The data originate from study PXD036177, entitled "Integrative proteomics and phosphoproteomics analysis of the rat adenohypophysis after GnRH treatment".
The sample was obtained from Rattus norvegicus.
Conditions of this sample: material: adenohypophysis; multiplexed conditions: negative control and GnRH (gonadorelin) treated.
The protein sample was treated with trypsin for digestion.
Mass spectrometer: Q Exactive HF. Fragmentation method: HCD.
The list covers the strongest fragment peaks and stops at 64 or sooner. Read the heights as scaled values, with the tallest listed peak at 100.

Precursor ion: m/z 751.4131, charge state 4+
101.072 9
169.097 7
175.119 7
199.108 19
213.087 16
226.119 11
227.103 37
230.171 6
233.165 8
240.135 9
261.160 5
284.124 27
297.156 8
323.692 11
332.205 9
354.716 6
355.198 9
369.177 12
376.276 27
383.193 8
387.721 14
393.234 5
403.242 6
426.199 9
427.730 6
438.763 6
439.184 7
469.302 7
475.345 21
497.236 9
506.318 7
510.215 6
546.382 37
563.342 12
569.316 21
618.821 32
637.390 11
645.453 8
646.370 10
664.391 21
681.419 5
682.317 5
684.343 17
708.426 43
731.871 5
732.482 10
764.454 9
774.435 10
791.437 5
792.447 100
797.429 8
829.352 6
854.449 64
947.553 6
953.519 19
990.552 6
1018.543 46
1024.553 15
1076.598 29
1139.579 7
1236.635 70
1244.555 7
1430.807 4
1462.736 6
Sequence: (tmt)-APAPAAPAAEPQAEAPVASSEQSVAVK(tmt) (prob. 0.90)
PTMs: a TMT 6/10/11-plex tag on the N-terminus and a TMT 6/10/11-plex tag on K27
Elemental formula: C126[13C]8H218N32[15N]2O43
Backbone bonds with an ion: 11 of 26
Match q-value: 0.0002
Organism: Rattus norvegicus
Peak assignments: y(1) at 376.276; y(2) at 475.345; y(3) at 546.382; y(4) at 645.453; y(5) at 732.482; y(12) at 1430.807; b(3) at 469.302; b(5) at 637.390; b(6) at 708.426; b(9) at 947.553; b(10) at 1076.598; int APA at 240.135; int PQA at 297.156; int PVAS at 355.198; int PAAE at 369.177; int AEPQ at 426.199; int PQAEA at 497.236; Imm-Q at 101.072; intact tag at 230.171
Apparently also in the isolation window: (tmt)-YLGTQPEPDAVGLDSGHIR, charge 3, m/z 752.06; its peaks: y(1) at 175.119; b(2) at 506.318; b(3) at 563.342; y(5) at 569.316; b(4) at 664.391; y(6) at 684.343; b(5) at 792.447; y(7) at 797.429; y(8) at 854.449; y(9) at 953.519; b(7) at 1018.543; y(10) at 1024.553; y(11) at 1139.579; y(12) at 1236.635; y(14) at 1462.736